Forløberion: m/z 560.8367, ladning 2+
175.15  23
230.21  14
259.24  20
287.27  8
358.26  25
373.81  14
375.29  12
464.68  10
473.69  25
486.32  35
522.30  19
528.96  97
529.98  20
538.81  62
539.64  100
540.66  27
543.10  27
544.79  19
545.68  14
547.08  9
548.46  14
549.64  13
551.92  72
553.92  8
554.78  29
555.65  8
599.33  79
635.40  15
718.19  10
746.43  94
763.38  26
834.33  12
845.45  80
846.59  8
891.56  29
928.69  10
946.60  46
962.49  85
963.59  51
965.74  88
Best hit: (+229.16)-GAQLFVTR - confident
Elemental formula: C48[13C]4H86N13[15N]O13
Calculated monoisotopic mass: 1119.6603 Da
Mass error: -1.3 ppm
Order not shown by the fragments: none
Assigned peaks:
y1 175.15
a1 259.24
b1 287.27
b2 358.26
y3 375.29
b3 486.32
y4 522.30
p-H2O 2+ 551.92
b4 599.33
y5 635.40
b5 746.43
y6 763.38
b6 845.45
b6 isotope 846.59
b7 946.60

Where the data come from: The protein sample was treated with trypsin for digestion. MS/MS on Orbitrap Fusion Lumos, fragmentation by CID. Fragments were measured at unit resolution, so match them within 0.5 m/z.